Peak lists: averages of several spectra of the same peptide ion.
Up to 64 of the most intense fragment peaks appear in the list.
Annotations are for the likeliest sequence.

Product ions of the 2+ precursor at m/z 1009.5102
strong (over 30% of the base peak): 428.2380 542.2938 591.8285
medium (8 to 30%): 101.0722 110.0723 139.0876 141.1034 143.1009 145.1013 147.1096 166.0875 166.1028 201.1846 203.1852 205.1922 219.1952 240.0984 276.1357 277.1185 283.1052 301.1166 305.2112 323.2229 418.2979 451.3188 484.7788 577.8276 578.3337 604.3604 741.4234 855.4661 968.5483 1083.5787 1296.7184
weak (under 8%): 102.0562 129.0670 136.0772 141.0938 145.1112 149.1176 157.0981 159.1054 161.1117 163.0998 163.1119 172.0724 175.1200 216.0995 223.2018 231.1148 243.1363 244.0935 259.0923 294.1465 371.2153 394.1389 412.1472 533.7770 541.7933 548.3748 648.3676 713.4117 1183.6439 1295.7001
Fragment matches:
166.0875  y1
294.1465  y2
418.2979  b1
604.3604  b3
741.4234  b4
855.4661  b5
968.5483  b6
1083.5787  b7
542.2938  b7++
591.8285  b8++
648.3676  b9++
276.1357  y2-H2O
277.1185  y2-NH3
533.7770  b7-NH3++
172.0724  internal-GN
216.0995  internal-NE-CO
243.1363  internal-LE
244.0935  internal-NE
283.1052  internal-EGN-H2O
301.1166  internal-EGN
101.0722  Imm-Q
102.0562  Imm-E
110.0723  Imm-H
305.2112  whole tag
ID: [+304.2054]-LGEHNIDVLEGNEQF [very strong, 99%]
Elemental formula: C81[13C]7H136N23[15N]O30; Calculated mass: 2017.0059 Da; Explained intensity: 53%; Bond coverage: 10 of 14

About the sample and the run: The material is from Escherichia coli. Fragmentation was done with HCD.